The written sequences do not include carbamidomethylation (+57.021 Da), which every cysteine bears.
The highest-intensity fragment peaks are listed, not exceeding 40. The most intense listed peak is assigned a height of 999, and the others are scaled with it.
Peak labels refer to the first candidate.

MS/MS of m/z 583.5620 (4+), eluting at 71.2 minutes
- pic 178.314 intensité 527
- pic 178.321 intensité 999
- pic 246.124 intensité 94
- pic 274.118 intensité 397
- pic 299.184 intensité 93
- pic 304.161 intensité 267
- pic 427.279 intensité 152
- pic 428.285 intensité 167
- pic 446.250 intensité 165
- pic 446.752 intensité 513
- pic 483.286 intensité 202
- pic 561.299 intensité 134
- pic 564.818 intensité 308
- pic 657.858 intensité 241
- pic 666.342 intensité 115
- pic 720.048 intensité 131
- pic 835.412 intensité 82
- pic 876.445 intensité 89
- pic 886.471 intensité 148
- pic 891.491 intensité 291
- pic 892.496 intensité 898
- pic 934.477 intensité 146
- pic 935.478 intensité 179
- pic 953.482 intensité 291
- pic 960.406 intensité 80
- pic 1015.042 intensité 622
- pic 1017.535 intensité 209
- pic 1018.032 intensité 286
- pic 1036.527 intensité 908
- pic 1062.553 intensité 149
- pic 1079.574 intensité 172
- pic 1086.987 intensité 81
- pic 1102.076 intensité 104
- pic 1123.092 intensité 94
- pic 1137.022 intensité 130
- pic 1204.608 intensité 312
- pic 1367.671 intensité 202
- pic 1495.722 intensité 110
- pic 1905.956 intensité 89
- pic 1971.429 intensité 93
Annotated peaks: 1015.04 = z18(2+), 1204.61 = c11, 564.82 = z10(2+), 953.48 = c17(2+), 1018.03 = c18(2+)+i, 304.16 = c3, 657.86 = z11(2+), 1017.54 = c18(2+), 483.29 = z9(2+), 1367.67 = c12, 428.29 = z4+H, 427.28 = z4, 886.47 = z15(2+), 561.30 = c6, 1495.72 = c13, 299.18 = z3, 1905.96 = c17, 876.45 = c15(2+)
Interpretation: ASQGISSWLAWYQQKPGKAPK [0.90]
Modifications: none
Calculated monoisotopic mass: 2330.2172 Da
Precursor mass error: +0.7 ppm
Intensity explained: 38%
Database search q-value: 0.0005
Observed mass: 2330.219 Da
Order not fixed by the main ion series: A1-Q3, G4-S6, S7-A10, Q14-K15, P16-G17, A19-K21

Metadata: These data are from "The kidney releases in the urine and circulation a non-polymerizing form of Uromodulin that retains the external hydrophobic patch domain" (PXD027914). The sample comes from Homo sapiens. Conditions of this sample: method: Orbitrap Fusion Lumos, trypsin digest, EThcD. Enzymatic digestion was performed using trypsin. Fragmentation method: EThcD.